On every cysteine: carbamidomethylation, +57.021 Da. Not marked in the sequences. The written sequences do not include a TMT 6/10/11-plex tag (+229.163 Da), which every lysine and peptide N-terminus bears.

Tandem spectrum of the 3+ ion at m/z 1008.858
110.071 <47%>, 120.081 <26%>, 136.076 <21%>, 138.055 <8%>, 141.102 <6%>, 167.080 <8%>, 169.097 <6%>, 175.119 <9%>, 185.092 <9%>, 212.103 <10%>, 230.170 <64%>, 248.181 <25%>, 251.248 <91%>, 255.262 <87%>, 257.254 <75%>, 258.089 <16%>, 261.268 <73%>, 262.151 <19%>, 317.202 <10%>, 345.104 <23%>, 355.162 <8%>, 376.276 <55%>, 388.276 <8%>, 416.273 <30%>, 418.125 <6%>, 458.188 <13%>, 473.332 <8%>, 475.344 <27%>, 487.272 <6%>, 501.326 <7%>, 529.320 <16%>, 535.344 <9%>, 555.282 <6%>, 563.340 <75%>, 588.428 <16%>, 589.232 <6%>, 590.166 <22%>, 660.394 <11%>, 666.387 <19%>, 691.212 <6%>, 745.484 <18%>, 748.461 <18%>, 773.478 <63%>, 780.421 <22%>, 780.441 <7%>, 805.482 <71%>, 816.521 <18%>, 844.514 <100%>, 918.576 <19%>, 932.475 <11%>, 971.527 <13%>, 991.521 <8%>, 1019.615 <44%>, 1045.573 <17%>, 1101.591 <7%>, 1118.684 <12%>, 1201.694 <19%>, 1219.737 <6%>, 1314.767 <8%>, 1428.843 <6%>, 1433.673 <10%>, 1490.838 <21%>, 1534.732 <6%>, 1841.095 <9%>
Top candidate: SVFPLAPCCGDTPSSTVTLGCLVK
How sure: 99%
Could also be: none found
PTMs: only the fixed ones
Explained intensity: 52%
Observed mass: 3023.552 Da
Cleavage: one end was not made by the enzyme
Residues whose order the peaks leave open: P7-C8, C9-D11, P13-S15
Ions assigned: [(120.081, "F immonium"), (141.102, "int AP-CO"), (167.080, "int PS-H2O"), (169.097, "int AP"), (185.092, "int PS"), (230.170, "intact tag"), (258.089, "int PC"), (317.202, "b1"), (376.276, "y1"), (388.276, "a2"), (416.273, "b2"), (418.125, "int PCC"), (475.344, "y2"), (535.344, "a3"), (563.340, "b3"), (588.428, "y3"), (660.394, "b4"), (745.484, "a5"), (748.461, "y4"), (773.478, "b5"), (805.482, "y5"), (816.521, "a6"), (844.514, "b6"), (918.576, "y6"), (1019.615, "y7"), (1101.591, "b8"), (1118.684, "y8"), (1219.737, "y9"), (1433.673, "b11"), (1490.838, "y12"), (1534.732, "b12")]

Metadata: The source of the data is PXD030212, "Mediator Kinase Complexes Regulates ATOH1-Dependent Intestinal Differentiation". Source species: Mus musculus. Sample details: material: small intestinal organoids. Peptides were produced with trypsin as the protease. The mass spectrometer was Orbitrap Exploris 480.